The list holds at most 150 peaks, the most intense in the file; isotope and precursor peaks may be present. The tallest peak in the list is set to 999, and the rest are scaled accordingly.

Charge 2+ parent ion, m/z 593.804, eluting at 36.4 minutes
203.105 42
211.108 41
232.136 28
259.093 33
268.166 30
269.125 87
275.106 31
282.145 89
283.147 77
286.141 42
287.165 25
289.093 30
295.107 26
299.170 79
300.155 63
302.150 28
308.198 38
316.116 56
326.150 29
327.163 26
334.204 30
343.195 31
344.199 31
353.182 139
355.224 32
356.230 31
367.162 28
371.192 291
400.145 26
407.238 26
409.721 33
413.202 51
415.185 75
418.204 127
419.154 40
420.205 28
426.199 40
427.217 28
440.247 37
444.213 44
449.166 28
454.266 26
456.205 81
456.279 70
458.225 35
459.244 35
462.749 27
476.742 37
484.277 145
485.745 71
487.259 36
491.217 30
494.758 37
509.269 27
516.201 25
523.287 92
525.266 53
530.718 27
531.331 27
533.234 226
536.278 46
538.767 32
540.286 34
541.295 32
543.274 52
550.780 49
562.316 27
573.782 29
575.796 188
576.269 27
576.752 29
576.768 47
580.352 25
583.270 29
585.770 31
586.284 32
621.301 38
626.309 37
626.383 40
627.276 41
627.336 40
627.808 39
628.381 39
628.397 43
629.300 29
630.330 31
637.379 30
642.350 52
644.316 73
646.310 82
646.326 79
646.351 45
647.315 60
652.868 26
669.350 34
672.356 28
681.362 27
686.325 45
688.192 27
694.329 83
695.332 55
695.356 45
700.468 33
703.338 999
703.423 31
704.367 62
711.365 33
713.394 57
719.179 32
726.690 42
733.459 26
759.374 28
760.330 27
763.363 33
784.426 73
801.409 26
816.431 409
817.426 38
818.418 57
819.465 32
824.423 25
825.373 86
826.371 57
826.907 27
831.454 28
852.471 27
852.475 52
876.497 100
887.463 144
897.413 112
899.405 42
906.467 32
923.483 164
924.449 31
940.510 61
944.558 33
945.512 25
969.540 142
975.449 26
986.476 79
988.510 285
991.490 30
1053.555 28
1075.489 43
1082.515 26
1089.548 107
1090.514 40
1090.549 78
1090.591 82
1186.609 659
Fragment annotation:
282.145  b3-H2O
300.155  b3
343.195  a4
353.182  b4-H2O
371.192  b4
816.431  y6
887.463  y7
1186.609  precursor
Potential peptides:
* LGEAQHRYGR | uncertain, 55%
* none of these | uncertain, 45%

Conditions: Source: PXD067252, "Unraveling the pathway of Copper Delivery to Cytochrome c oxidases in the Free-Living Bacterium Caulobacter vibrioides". The biological material was derived from Caulobacter vibrioides NA1000. Experimental condition: strain: NA1000; material: whole cells. Enzyme: trypsin. Mass spectrometer used: timsTOF Pro.